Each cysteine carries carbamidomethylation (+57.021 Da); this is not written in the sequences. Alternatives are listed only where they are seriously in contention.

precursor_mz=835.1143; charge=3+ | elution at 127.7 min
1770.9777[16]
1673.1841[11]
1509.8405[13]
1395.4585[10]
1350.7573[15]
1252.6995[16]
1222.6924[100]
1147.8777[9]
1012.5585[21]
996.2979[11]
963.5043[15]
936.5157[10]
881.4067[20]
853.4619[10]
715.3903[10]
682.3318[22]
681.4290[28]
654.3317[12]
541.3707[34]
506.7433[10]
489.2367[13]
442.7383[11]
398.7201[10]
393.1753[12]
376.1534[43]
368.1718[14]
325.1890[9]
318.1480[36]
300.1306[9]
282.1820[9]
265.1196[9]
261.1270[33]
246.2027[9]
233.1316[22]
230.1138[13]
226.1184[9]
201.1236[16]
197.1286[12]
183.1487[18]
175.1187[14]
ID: M[Oxidation]LDIYTQISSIPIGYNHPALLK
Confidence in the match: 90%
Mods: oxidation on M1 | Monoisotopic mass: 2502.3192 Da | Mass error: +0.7 ppm | Backbone bonds with an ion: 8 of 21 | Protein match: 4-aminobutyrate aminotransferase, mitochondrial (abat, A0A8C4DWV3)
Annotation: y11 (1222.6924), b3 (376.1534), y5 (541.3707), b2 (261.1270), a2 (233.1316), int PIGYNH (682.3318), y9 (1012.5585), b7 (881.4067), int IS (201.1236), y14 (1509.8405), int TQ (230.1138), b4 (489.2367), int YTQ (393.1753), b2-CH4SO (197.1286), int YT (265.1196), int PAL (282.1820)

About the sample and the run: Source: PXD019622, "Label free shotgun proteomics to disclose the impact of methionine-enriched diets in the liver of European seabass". organism=Dicentrarchus labrax. Recorded for this sample: material: liver; time: 85 days of feeding. Proteolytic enzyme: trypsin. The data come from Q Exactive.